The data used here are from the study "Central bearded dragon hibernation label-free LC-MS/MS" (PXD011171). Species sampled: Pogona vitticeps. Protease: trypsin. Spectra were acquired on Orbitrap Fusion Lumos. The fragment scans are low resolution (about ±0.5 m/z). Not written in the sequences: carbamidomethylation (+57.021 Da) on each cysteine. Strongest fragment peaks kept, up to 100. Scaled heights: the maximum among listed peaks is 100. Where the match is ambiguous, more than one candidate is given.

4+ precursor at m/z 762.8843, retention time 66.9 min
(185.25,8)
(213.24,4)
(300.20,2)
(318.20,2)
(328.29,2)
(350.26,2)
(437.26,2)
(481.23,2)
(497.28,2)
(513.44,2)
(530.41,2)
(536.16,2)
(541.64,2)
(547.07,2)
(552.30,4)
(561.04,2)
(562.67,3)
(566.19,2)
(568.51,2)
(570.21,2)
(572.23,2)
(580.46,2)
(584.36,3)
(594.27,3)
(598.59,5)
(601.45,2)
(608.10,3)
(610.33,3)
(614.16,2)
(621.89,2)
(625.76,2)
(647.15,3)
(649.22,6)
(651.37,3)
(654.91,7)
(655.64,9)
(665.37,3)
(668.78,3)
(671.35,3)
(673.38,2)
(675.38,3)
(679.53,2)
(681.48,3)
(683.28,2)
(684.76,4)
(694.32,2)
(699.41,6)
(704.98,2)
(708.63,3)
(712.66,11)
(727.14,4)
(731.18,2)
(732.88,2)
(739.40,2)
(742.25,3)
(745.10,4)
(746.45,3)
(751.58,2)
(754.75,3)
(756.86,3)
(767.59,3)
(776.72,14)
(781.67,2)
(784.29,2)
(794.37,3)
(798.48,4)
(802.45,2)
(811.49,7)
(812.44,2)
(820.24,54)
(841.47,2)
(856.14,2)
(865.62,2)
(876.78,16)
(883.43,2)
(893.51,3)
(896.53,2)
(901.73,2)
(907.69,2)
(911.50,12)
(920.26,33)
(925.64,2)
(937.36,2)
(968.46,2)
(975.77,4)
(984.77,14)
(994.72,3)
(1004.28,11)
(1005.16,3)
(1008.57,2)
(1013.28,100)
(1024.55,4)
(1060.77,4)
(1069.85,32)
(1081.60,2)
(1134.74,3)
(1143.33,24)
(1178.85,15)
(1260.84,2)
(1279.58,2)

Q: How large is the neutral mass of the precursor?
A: Evaluating 4 × (m/z − 1.00728) gives 3047.508 Da.

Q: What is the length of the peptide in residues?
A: Peptide length = 27 residues.

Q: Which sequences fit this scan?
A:
1) VLDSDYAFIGESISQDLAVARHCNLVR [0.99]

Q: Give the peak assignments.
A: 185.25 is a2 | 213.24 is b2 | 675.38 is b6-H2O | 712.66 is y12++ | 746.45 is b7-H2O | 776.72 is y13++ | 798.48 is y6 | 820.24 is y14++ | 876.78 is y15++ | 893.51 is b8-H2O | 911.50 is b8 | 920.26 is y16++ | 984.77 is y17++ | 1013.28 is y18++ | 1024.55 is b9 | 1069.85 is y19++ | 1143.33 is y20++ | 1178.85 is y21++